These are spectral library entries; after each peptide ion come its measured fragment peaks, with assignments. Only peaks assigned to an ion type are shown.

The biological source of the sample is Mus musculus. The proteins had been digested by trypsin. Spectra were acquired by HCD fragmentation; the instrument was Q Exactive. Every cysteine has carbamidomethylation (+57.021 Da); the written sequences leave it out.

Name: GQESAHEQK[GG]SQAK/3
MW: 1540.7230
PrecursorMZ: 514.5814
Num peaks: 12
129.102 47 y1-H2O
147.113 13 y1
169.061 62 b2-NH3
186.087 100 b2
218.151 13 y2
433.242 19 y4
535.275 24 y8^2
614.305 48 y10^2
669.822 58 y11-H2O^2
675.382 16 y5
678.825 67 y11^2
932.470 18 y7
Confidence: 0.99

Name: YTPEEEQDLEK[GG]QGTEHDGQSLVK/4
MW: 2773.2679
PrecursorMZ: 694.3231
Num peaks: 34
199.107 25 internal TP
213.159 14 internal LV
227.103 29 internal PE
237.123 86 a2
246.181 5 y2
265.118 42 b2
356.144 14 internal PEE
442.236 13 y8^2
485.187 21 internal PEEE
585.789 16 y11^2
594.969 15 y15^3
613.248 6 internal PEEEQ
628.293 38 y21^4
628.549 33 y21^4 iso1
631.375 16 y6
640.812 6 y12-H2O^2
641.307 25 y12-NH3^2
728.273 34 internal PEEEQD
770.893 35 y13^2
826.400 14 y14-H2O^2
835.410 29 y14^2
837.393 100 y21^3
883.461 7 y8
891.953 8 y15^2
949.464 8 y16^2
949.966 14 y16^2 iso1
1004.974 7 y17-NH3^2
1078.009 12 y18^2
1133.524 6 y19-H2O^2
1142.535 15 y19^2
1170.575 7 y11
1207.052 6 y20^2
1207.557 13 y20^2 iso1
1540.786 5 y13
Confidence: 0.99

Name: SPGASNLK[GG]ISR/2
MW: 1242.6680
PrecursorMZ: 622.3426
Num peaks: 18
86.097 38 imm. L/I
157.097 64 a2
175.119 12 y1
185.092 31 b2
224.103 9 b3-H2O
242.113 37 b3
262.152 13 y2
285.154 10 a4
313.149 28 b4
375.233 13 y3
578.824 100 y10^2
613.828 11 precursor-NH3^2
617.372 17 y4
730.458 16 y5
844.494 40 y6
931.539 81 y7
1002.568 31 y8
1059.601 69 y9
Confidence: 0.99

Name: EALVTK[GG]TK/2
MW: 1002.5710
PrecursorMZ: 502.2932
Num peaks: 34
72.081 57 imm. V
74.061 2 imm. T
84.045 3 imm. E-H2O
84.081 35 imm. K-NH3
86.097 76 imm. L/I
102.055 8 a1
129.102 11 y1-H2O
130.086 3 y1-NH3
147.113 8 y1
157.133 2 internal AL-CO
173.092 25 a2
183.076 11 b2-H2O
185.128 2 internal AL
185.164 20 internal LV-CO
201.087 41 b2
201.124 2 internal VT
213.160 5 internal LV
230.151 2 y2-H2O
248.160 12 y2
296.161 17 b3-H2O
314.171 16 b3
344.193 11 internal TK[GG]
393.250 2 y6-H2O^2
395.228 3 b4-H2O
445.241 6 internal TK[GG]T
472.284 2 y3-H2O
490.297 21 y3
493.288 2 precursor-H2O^2
496.273 2 b5-H2O
573.334 2 y4-H2O
591.345 100 y4
672.397 5 y5-H2O
690.414 50 y5
803.497 21 y6
Confidence: 0.99

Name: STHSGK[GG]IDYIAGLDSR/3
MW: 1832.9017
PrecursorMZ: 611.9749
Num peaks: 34
136.076 18 imm. Y
161.092 1 a2
175.119 4 y1
185.128 2 internal IA
189.086 2 b2
245.123 2 y2-NH3
251.102 8 internal DY-CO
262.151 56 y2
279.097 7 internal DY
308.135 2 b3-H2O
326.145 7 b3
377.178 5 y3
387.201 1 internal SGK[GG]
392.181 1 internal IDY
413.176 5 b4
461.720 2 b8-H2O^2
470.194 2 b5
470.727 2 b8^2
490.259 5 y4
543.254 2 b9-H2O^2
547.283 50 y5
552.258 7 b9^2
599.796 2 b10-H2O^2
601.298 2 y6-NH3
618.320 100 y6
712.340 9 b6
731.406 24 y7
825.420 7 b7
894.466 14 y8
922.439 2 b8-H2O
940.452 9 b8
991.485 2 y9-H2O
1009.500 10 y9
1103.519 10 b9
Confidence: 0.99